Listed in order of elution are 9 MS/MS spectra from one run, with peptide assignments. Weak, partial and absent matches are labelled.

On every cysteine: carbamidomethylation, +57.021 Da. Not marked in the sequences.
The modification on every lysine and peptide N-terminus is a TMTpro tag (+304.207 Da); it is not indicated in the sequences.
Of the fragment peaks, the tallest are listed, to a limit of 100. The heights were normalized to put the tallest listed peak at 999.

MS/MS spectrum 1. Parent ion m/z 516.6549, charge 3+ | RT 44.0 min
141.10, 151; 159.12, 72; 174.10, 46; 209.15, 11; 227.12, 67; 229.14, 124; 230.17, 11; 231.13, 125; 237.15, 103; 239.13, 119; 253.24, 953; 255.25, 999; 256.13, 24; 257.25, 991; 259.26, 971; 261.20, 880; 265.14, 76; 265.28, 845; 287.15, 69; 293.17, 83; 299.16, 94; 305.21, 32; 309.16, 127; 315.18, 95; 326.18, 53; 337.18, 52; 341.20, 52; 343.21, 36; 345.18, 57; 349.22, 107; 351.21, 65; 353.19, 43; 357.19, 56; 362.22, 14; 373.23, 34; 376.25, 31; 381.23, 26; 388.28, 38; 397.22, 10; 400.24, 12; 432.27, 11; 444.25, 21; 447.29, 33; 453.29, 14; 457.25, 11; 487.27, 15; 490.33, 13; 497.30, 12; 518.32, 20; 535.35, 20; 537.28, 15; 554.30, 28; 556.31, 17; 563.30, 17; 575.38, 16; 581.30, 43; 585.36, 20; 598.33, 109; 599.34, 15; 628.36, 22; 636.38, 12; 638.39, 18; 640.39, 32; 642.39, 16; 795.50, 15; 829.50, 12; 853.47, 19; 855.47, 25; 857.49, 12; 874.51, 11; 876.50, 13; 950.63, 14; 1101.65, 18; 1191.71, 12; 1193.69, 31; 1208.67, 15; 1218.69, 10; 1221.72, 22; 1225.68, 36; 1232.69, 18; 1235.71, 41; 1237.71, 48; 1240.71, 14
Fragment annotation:
343.21 y3
444.25 y4
598.33 y6
1101.65 y8
376.25 b1
447.29 b2
518.32 b3
950.63 b4
326.18 y3-17
581.30 y6-17
490.33 a3
305.21 cleaved tag
Match: AAAKPGTPAR (0.90)
Error: -0.8 ppm
Precursor neutral mass: 1546.943 Da

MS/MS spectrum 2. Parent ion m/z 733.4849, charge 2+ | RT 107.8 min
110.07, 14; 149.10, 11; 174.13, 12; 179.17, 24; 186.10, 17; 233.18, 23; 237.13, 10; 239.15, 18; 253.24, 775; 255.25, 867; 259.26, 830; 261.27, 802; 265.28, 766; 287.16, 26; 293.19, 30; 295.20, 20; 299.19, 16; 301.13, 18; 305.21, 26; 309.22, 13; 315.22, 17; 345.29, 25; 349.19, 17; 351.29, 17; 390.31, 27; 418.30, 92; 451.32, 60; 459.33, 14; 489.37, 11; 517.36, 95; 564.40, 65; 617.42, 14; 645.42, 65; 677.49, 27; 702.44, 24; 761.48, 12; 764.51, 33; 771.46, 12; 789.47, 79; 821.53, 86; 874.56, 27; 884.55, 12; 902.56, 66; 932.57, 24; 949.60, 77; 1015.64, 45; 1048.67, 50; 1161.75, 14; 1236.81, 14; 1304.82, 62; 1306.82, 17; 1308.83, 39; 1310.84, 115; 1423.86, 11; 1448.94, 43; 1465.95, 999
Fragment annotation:
451.32 y1
564.40 y2
677.49 y3
764.51 y4
821.53 y5
949.60 y6
1048.67 y7
418.30 b1
517.36 b2
645.42 b3
702.44 b4
789.47 b5
902.56 b6
1015.64 b7
932.57 y6-17
771.46 b5-18
884.55 b6-18
390.31 a1
489.37 a2
761.48 a5
874.56 a6
1465.95 parent
305.21 cleaved tag
Match: LVQGSILK (0.90)
Error: +1.9 ppm
From protein: Proliferating cell nuclear antigen (PCNA, P57761)
Position in protein: 6-13
Precursor neutral mass: 1464.955 Da

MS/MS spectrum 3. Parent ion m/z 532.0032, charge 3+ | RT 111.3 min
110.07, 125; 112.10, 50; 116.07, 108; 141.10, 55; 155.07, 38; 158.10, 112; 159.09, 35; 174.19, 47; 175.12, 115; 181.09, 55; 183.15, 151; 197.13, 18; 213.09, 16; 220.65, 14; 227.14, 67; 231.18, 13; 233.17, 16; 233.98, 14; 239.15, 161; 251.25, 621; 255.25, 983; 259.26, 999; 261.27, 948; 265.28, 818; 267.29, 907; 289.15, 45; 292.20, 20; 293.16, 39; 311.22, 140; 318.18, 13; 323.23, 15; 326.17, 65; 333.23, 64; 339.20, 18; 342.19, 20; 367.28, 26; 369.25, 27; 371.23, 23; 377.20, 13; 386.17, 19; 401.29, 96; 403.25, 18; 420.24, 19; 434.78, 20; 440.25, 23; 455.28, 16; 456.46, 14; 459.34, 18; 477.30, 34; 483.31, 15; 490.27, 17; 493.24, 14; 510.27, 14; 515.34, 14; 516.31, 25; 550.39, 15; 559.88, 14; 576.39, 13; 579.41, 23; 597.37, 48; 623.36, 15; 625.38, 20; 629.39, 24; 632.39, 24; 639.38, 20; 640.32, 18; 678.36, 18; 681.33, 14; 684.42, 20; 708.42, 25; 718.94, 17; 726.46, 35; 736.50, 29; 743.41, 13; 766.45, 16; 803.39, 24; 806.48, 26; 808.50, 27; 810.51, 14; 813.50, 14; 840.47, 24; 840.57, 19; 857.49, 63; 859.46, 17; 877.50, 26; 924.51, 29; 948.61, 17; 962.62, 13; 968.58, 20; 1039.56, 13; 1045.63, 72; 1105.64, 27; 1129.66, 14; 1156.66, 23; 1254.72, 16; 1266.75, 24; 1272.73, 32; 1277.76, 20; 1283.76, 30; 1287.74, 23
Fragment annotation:
175.12 y1
401.29 y3
516.31 y4
629.39 y5
726.46 y6
857.49 y7
434.78 b2(2+)
483.31 b3(2+)
597.37 b5(2+)
840.47 y7-17
420.24 y7-18(2+)
840.57 a2
Match: KMPLDILR (0.90)
Error: -3.5 ppm
Precursor neutral mass: 1592.988 Da

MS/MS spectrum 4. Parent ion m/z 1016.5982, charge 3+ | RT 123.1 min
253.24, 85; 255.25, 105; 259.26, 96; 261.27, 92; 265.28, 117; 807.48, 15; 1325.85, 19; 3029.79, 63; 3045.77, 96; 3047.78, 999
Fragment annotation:
807.48 y5
1325.85 b7
3047.78 parent
Match: ALPGHLKPFETLLSQNQGGK (0.60)
Precursor neutral mass: 3046.773 Da

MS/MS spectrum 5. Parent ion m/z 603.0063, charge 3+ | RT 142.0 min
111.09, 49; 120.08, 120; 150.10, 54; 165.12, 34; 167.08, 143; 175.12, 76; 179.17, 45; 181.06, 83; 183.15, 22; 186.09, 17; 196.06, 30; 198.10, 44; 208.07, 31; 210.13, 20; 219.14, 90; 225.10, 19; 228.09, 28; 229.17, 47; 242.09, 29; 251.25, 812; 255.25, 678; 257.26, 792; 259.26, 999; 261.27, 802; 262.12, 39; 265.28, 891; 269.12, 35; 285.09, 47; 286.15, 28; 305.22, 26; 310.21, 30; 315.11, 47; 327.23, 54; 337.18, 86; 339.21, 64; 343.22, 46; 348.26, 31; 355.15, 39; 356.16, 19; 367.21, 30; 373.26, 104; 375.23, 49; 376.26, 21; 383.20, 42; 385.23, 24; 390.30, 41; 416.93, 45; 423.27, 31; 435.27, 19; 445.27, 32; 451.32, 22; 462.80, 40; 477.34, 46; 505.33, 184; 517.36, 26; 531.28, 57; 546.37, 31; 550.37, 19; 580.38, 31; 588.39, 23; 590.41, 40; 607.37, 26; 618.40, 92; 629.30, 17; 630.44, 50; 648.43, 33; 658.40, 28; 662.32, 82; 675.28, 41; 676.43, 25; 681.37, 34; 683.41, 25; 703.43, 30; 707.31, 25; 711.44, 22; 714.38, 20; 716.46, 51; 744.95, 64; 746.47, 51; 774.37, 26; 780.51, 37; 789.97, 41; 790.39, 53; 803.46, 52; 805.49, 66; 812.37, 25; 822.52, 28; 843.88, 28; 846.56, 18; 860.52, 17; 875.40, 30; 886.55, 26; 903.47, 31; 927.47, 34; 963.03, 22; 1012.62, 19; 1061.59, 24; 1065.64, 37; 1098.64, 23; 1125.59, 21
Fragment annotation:
175.12 y1
531.28 y4
662.32 y5
790.39 y6
903.47 y7
505.33 b2
618.40 b3
746.47 b4
477.34 a2
590.41 a3
Match: SLLQGTIQMIQDR (0.90)
Error: -1.3 ppm
Precursor neutral mass: 1805.997 Da

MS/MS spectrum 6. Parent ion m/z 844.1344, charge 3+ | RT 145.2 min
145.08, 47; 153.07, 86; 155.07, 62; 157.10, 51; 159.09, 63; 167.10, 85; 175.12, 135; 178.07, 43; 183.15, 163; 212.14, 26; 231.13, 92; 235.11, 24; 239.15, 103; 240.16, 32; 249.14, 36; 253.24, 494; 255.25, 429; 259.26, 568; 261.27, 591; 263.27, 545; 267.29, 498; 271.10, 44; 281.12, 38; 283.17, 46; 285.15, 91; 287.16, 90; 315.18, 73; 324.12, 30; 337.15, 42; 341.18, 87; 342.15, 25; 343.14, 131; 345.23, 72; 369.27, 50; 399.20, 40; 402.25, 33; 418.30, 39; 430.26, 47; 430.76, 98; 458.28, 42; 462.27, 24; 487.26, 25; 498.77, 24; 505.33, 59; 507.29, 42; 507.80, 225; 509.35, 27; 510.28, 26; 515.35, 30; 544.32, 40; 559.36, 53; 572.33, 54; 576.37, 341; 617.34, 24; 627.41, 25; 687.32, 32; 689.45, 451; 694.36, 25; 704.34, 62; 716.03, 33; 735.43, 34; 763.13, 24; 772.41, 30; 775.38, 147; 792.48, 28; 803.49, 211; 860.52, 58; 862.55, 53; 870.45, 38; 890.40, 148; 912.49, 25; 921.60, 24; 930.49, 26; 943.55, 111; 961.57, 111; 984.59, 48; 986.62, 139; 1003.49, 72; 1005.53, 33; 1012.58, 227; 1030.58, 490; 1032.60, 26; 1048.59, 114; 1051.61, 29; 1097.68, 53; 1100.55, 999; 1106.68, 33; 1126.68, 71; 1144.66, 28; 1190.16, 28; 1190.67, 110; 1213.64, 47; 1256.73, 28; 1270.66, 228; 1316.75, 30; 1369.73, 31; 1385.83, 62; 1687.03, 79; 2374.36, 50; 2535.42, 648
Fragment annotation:
175.12 y1
345.23 y3
544.32 y5
704.34 y6
775.38 y7
890.40 y8
1003.49 y9
1100.55 y10
1213.64 y11
1270.66 y12
1369.73 y13
505.33 b2
576.37 b3
689.45 b4
803.49 b5
860.52 b6
961.57 b7
1048.59 b8
687.32 y6-17
912.49 y18-18(2+)
943.55 b7-18
1030.58 b8-18
1144.66 b9-17
Match: VTAINGTSLVGLPLDACQAAVR (0.99)
Error: -3.8 ppm
From protein: Amyloid-beta A4 precursor protein-binding family A member 3 (Apba3, A0A9J7K959)
Position in protein: 466-487
Precursor neutral mass: 2529.381 Da

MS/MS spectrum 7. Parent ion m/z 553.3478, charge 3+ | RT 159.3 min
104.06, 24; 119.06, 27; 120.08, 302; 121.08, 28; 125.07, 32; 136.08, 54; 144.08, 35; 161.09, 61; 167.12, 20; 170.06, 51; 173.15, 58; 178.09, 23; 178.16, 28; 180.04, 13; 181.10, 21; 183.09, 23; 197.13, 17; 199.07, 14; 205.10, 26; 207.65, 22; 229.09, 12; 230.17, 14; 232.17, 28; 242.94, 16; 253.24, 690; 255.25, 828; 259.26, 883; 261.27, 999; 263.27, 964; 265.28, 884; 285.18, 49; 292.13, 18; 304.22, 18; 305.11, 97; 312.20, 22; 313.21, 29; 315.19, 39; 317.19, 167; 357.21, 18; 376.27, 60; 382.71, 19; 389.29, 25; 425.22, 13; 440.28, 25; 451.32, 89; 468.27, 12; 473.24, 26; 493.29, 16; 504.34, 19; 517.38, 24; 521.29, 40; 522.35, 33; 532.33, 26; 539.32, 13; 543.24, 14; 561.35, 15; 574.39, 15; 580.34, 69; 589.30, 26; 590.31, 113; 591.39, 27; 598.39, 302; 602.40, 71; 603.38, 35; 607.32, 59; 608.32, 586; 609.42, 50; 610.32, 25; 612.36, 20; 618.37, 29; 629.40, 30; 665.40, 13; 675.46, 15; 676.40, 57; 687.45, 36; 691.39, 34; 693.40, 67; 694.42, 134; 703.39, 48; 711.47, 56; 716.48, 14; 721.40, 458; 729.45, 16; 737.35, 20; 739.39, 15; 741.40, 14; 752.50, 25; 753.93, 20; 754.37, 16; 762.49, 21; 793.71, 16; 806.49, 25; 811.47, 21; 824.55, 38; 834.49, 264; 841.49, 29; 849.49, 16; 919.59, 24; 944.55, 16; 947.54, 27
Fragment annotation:
451.32 y1
598.39 y2
711.47 y3
824.55 y4
521.29 b2
608.32 b3
721.40 b4
834.49 b5
590.31 b3-18
703.39 b4-18
493.29 a2
693.40 a4
806.49 a5
120.08 imm. F
Match: DTSLLILFK (0.99)
Error: -5.8 ppm
From protein: Lupus La protein homolog (Ssb, G3GU92)
Position in protein: 177-185
Precursor neutral mass: 1657.022 Da

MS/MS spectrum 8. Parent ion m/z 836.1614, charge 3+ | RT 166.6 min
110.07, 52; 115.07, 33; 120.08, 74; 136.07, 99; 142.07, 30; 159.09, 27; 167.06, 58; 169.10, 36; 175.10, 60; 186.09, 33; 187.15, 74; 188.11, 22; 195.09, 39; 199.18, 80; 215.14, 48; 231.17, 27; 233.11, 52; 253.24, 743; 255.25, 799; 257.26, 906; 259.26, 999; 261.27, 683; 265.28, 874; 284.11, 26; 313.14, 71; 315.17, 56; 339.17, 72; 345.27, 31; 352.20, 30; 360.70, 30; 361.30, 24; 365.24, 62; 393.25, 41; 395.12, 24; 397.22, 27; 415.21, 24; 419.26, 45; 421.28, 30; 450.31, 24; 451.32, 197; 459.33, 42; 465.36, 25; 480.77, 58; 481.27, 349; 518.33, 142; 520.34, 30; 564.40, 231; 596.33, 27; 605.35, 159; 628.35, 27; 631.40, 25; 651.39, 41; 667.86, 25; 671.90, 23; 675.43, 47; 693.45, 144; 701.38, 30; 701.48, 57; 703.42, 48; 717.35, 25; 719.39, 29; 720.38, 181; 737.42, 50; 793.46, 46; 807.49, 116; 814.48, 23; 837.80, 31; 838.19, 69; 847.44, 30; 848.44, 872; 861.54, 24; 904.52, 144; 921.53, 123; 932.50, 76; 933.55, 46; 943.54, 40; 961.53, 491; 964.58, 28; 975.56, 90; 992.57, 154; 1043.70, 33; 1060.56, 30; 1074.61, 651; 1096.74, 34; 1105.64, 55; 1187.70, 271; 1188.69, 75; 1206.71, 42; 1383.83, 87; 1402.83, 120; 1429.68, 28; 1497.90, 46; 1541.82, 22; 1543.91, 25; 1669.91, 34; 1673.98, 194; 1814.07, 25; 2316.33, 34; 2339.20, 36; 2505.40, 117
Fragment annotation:
451.32 y1
564.40 y2
693.45 y3
807.49 y4
921.53 y5
992.57 y6
1105.64 y7
1206.71 y8
419.26 b1
518.33 b2
605.35 b3
720.38 b4
848.44 b5
961.53 b6
1074.61 b7
1187.70 b8
675.43 y3-18
904.52 y5-17
975.56 y6-17
1188.69 y8-18
651.39 y9-18(2+)
1383.83 b10-18
1497.90 b11-17
Match: NVSDQILLITLANNELK (0.99)
Error: -1.6 ppm
Precursor neutral mass: 2505.462 Da

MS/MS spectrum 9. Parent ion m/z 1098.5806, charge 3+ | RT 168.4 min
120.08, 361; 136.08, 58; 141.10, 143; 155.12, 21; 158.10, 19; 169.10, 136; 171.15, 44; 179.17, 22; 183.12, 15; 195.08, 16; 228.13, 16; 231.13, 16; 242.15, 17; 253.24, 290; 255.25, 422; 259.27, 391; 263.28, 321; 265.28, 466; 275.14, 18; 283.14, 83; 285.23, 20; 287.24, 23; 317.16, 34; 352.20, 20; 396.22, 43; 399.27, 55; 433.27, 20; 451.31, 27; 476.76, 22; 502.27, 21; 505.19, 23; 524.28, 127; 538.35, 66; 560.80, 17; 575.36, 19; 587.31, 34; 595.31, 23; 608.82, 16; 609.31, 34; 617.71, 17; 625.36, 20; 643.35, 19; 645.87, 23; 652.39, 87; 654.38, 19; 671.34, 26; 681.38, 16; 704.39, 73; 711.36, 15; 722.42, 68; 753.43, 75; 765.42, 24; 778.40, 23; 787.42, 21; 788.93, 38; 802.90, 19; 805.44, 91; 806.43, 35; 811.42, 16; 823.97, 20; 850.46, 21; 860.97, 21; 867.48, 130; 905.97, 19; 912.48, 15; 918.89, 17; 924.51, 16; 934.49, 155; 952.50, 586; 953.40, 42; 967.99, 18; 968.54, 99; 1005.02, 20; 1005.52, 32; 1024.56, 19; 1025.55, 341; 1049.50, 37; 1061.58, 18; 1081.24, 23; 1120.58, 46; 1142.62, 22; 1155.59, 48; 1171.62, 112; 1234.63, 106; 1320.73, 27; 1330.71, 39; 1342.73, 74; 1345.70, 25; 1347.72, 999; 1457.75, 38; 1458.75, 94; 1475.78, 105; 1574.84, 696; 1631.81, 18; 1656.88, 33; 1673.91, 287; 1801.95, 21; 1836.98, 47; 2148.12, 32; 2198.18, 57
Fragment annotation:
451.31 y1
538.35 y2
652.39 y3
753.43 y4
867.48 y5
968.54 y6
1025.55 y7
643.35 y9(2+)
1342.73 y10
1457.75 y11
1171.62 y19(2+)
433.27 b1
704.39 b4
805.44 b5
952.50 b6
1120.58 b8
1234.63 b9
1347.72 b10
1475.78 b11
1574.84 b12
1673.91 b13
1836.98 b14
850.46 y5-17
1155.59 y8-17
1801.95 y14-17
787.42 b5-18
934.49 b6-18
1330.71 b10-17
1458.75 b11-17
1656.88 b13-17
924.51 a6
169.10 int(PA)
396.22 int(PANI)
524.28 int(PANIQ)
120.08 imm. F
Match: QAAETFPANIQVVYDGLFGTNTNSK (0.99)
Error: -0.8 ppm
From protein: Proteasome adapter and scaffold protein ECM29 (Ecpas, A0A9J7JAL6)
Position in protein: 346-370
Precursor neutral mass: 3292.720 Da

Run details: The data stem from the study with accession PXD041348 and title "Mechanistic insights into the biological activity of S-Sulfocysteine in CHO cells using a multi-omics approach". The sample derives from Cricetulus griseus. The sample: run type: fraction series; strain: CHO-K1 GS; material: cells; extract: tryptic peptides, high pH reversed-phase fraction; fraction: fraction 4. Digestion was done with trypsin. The data come from timsTOF Pro.